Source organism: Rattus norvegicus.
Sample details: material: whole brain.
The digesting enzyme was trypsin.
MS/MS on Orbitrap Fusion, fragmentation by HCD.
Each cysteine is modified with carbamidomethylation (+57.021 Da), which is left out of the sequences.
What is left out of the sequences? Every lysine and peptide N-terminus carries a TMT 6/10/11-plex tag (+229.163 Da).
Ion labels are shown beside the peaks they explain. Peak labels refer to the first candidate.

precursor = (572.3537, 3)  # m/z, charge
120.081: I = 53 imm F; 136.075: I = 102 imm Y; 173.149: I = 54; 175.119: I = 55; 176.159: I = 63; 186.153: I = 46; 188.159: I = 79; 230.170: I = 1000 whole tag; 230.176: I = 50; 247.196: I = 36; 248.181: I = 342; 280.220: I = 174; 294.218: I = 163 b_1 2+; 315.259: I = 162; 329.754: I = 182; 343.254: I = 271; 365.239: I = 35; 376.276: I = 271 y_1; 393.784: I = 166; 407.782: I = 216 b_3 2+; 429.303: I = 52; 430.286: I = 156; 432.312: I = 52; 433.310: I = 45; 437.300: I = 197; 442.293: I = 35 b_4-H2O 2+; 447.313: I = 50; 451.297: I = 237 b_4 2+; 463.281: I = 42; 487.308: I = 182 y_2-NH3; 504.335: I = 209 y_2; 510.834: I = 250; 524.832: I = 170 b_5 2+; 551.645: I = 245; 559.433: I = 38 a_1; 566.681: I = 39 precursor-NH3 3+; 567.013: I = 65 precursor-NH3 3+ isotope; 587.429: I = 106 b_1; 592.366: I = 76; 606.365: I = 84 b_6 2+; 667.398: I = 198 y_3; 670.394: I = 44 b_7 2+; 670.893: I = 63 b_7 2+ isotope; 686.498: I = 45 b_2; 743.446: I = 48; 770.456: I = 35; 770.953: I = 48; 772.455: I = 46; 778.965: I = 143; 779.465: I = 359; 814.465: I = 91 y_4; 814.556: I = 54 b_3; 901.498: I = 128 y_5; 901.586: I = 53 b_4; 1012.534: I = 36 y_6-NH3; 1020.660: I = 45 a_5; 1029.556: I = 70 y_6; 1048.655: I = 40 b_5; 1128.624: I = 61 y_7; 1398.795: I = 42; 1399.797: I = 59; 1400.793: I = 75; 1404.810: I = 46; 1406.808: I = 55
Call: KVQSFYQK (99%)
Modifications: only the fixed ones
Monoisotopic mass: 1714.0386 Da
Error: +0.4 ppm
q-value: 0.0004
Protein match: CST complex subunit STN1 (Stn1, Q6AYD2)
Location: 230-237
Organism: Rattus norvegicus
Order taken from the database: none